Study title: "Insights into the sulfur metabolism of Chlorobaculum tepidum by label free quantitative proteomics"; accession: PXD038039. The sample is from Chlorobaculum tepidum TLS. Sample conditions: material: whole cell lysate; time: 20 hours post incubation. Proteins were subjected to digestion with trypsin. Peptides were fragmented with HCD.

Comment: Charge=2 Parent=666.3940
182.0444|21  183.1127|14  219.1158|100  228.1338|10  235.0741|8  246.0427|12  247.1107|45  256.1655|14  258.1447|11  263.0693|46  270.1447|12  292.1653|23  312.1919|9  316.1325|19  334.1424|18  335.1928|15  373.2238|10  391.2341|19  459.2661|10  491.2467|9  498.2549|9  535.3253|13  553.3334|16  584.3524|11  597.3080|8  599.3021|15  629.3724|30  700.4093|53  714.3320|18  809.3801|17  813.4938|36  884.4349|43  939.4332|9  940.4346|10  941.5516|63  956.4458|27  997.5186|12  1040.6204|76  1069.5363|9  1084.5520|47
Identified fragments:
m/z 459.2661: y4
m/z 629.3724: y6
m/z 700.4093: y7
m/z 813.4938: y8
m/z 941.5516: y9
m/z 1040.6204: y10
m/z 292.1653: b2
m/z 391.2341: b3
m/z 373.2238: b3-H2O
Top candidate: YKVQLAGIVANR
ID confidence: confident, 99%
Not ruled out: none in contention
Mods: none
Explained intensity: 34%
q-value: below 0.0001
Protein match: Light-independent protochlorophyllide reductase iron-sulfur ATP-binding protein (bchL, Q9F714)
Location: 172-183
Residues the ladder does not order: Y1-K2, G7-I8, V9-R12
Probably co-isolated: M[+15.9949]VSLGIDTYSTK [z=2] - b2 247.1107, b3 334.1424, y3 335.1928, y4 498.2549, y5 599.3021, y6 714.3320, y8 884.4349, y9 997.5186, y10 1084.5520